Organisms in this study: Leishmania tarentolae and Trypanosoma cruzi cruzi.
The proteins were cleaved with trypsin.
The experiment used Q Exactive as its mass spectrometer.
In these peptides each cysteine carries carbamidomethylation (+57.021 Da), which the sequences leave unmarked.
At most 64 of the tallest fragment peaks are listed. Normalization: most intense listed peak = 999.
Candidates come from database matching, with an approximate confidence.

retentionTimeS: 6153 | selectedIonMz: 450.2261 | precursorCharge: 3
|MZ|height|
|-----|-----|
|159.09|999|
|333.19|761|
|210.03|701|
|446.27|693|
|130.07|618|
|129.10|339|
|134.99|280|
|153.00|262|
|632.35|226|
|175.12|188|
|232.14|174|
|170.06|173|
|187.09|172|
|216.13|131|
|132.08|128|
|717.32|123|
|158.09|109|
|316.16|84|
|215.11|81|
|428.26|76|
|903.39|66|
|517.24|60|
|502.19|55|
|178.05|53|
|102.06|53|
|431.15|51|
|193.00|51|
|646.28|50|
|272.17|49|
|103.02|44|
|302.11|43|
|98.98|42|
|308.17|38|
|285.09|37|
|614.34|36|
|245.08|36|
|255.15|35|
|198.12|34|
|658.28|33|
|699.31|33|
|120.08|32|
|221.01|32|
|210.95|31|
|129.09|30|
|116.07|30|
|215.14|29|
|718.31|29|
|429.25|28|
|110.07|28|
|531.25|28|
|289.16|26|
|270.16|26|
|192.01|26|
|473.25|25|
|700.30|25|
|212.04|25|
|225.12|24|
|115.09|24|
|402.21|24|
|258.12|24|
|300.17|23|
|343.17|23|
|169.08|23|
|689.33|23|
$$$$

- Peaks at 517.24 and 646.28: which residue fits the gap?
  They sit 129.04 apart, and that matches glutamate (E) (residue mass 129.04).

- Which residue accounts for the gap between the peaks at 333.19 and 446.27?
  The peaks are 113.08 apart, matching leucine or isoleucine (L/I) with residue mass 113.08.

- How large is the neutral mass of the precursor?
  It comes to 1347.656 Da, via (m/z − 1.00728) × 3.

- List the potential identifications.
  SKWDEAWLTGR (confidence 99%)

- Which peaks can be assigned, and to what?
  102.06 [immonium E], 158.09 [y1-NH3], 159.09 [immonium W], 175.12 [y1], 198.12 [b2-H2O], 215.11 [y2-NH3], 216.13 [b2], 232.14 [y2], 245.08 [int DE], 258.12 [int AW], 272.17 [int WL-CO], 300.17 [int WL], 302.11 [int WD], 308.17 [y5-NH3^2+], 316.16 [y3-NH3], 333.19 [y3], 402.21 [b3], 428.26 [y4-H2O], 429.25 [y4-NH3], 431.15 [int WDE], 446.27 [y4], 502.19 [int WDEA], 517.24 [b4], 614.34 [y5-H2O], 632.35 [y5], 646.28 [b5], 699.31 [b6-H2O], 717.32 [b6], 903.39 [b7]